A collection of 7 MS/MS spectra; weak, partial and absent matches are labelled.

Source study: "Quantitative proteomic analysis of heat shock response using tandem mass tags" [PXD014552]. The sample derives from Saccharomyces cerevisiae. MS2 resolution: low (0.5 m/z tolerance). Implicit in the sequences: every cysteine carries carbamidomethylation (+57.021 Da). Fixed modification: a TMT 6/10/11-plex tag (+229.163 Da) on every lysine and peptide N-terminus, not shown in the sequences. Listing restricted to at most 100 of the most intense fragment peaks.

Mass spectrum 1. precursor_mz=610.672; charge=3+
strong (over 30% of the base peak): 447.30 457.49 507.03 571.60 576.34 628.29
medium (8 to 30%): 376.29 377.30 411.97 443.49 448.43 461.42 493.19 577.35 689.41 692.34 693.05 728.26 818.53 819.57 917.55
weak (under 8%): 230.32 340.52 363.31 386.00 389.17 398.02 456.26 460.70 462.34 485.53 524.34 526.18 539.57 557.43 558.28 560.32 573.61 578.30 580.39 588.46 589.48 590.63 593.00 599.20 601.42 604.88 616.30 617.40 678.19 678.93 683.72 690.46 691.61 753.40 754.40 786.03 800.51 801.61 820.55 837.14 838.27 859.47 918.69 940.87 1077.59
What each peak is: 571.60: b7^2+, 457.49: b5^2+, 628.29: b8^2+, 507.03: b6^2+, 576.34: y3, 447.30: y2, 692.34: b9^2+, 689.41: y4, 818.53: y5, 728.26: b10^2+, 376.29: y1, 819.57: y5 iso1, 577.35: y3 iso1, 448.43: y2 iso1, 917.55: y6, 690.46: y4 iso1, 753.40: b4, 604.88: precursor-H2O^3+, 918.69: y6 iso1, 754.40: b4 iso1, 800.51: y5-H2O, 678.93: y9-H2O^2+, 616.30: b3, 539.57: y7^2+, 617.40: b3 iso1, 1077.59: y7
Call: ILCHCVELEAK
Match probability: 99%
Also possible: nothing close

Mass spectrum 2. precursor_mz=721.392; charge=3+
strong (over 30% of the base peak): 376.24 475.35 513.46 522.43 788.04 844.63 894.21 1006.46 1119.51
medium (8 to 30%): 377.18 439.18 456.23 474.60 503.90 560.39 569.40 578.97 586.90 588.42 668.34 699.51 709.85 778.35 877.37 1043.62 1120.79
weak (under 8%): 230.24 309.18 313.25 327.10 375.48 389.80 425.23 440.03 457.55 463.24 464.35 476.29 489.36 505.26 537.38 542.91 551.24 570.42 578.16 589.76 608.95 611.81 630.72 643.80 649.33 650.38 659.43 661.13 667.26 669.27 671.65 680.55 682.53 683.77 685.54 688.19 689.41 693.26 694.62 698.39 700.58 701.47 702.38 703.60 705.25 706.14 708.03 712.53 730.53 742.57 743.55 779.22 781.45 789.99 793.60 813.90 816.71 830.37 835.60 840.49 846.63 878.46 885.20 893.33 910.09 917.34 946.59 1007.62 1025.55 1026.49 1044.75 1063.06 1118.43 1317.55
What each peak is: 894.21: b13^2+, 1119.51: b7, 844.63: b12^2+, 788.04: b11^2+, 376.24: y1, 475.35: y2, 522.43: y7^2+, 1006.46: b6, 513.46: y7-H2O^2+, 588.42: y3, 1043.62: y7, 578.97: y8^2+, 503.90: b6^2+, 560.39: b7^2+, 699.51: y4-H2O, 778.35: b4, 877.37: b5, 439.18: b5^2+, 377.18: y1 iso1, 1007.62: b6 iso1, 476.29: y2 iso1, 1044.75: y7 iso1, 779.22: b4 iso1, 700.58: y4-H2O iso1, 659.43: b9^2+, 649.33: b3, 489.36: b2, 878.46: b5 iso1, 946.59: y6, 1317.55: b9
Call: CVCEVELPTQELVK
Match probability: 99%
Also possible: nothing close

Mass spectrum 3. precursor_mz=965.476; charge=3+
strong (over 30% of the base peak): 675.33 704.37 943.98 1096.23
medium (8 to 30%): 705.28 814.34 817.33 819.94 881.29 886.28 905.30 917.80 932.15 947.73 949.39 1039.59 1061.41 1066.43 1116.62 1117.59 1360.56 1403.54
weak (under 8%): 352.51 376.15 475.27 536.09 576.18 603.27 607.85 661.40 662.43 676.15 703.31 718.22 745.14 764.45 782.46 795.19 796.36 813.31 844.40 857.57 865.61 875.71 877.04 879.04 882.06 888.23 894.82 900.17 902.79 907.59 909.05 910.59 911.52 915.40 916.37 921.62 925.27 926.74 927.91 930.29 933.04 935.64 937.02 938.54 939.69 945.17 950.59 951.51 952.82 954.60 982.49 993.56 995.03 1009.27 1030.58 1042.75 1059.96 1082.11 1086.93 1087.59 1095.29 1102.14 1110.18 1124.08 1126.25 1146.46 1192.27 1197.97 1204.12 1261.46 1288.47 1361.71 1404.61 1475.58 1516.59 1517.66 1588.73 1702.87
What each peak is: 704.37: y4, 1096.23: b17^2+, 675.33: b4, 1039.59: b16^2+, 917.80: b14^2+, 705.28: y4 iso1, 947.73: y14-H2O^2+ or y14-NH3^2+, 932.15: y6, 817.33: y5 or y12^2+, 1061.41: y7, 1360.56: b10, 886.28: b6, 1361.71: b10 iso1, 376.15: y1, 576.18: b3, 933.04: y6 iso1, 536.09: y2, 1588.73: b12, 1475.58: b11, 1261.46: b9, 1146.46: b8, 676.15: b4 iso1, 915.40: y6-NH3, 475.27: b2, 1288.47: y9-H2O
Call: NMTVPNPYDVDLNMEDIPACK
Match probability: 99%
Also possible: nothing close

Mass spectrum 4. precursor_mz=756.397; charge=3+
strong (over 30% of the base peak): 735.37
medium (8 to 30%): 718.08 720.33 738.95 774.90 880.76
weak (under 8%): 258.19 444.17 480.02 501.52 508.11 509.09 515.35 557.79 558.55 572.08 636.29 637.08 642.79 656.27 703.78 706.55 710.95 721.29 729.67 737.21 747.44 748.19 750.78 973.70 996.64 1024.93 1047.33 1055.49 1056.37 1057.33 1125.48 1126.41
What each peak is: 774.90: b9^2+, 718.08: b8^2+, 880.76: b11^2+, 720.33: y6, 572.08: b6^2+, 515.35: b5^2+, 636.29: b7^2+, 508.11: y4, 973.70: b13^2+, 1125.48: y9, 721.29: y6 iso1, 509.09: y4 iso1, 1126.41: y9 iso1
Call: QKENAIEYLPDGEM(ox)R
Match probability: 99%
Also possible: nothing close

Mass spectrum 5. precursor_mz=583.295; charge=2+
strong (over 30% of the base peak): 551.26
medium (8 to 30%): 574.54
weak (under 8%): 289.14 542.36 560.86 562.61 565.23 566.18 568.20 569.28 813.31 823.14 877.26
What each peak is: no assignments
Call: no reliable match

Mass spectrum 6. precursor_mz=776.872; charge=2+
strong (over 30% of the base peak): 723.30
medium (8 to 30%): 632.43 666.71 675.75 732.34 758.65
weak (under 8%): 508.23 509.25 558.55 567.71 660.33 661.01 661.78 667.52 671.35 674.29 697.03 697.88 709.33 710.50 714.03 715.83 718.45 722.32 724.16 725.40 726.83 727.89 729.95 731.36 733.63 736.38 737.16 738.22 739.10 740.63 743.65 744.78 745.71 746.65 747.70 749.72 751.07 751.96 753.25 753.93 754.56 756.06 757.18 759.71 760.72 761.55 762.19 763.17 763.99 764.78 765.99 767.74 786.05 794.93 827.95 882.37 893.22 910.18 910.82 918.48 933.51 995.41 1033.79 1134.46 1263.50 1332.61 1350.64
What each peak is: no assignments
Call: no confident match

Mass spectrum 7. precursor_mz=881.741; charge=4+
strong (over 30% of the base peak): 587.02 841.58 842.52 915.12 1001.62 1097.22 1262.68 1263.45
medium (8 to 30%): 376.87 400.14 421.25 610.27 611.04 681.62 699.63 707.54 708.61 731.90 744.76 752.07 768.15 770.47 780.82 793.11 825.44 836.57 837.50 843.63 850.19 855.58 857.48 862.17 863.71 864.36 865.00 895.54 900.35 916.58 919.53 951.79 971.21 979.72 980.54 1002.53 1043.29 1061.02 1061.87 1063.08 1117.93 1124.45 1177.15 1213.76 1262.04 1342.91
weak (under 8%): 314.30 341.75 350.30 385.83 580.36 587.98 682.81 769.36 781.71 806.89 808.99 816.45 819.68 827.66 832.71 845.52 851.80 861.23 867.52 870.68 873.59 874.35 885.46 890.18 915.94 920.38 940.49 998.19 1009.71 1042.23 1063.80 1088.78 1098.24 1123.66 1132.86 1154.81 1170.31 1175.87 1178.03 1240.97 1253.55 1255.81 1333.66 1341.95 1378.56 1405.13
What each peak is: 1262.68: y18^2+, 841.58: b7, 915.12: y12^2+, 1001.62: b8, 587.02: y8^2+, 770.47: b6, 780.82: y16^3+, 1002.53: b8 iso1, 979.72: y13^2+, 400.14: b2, 895.54: y19^3+, 699.63: b5, 1213.76: y17^2+, 1154.81: y8-H2O, 580.36: b4-H2O, 1170.31: y16^2+, 940.49: b16^2+
Call: GLPTTAACPSFAYEPSKDSKVVELLR
Match probability: 99%
Also possible: nothing close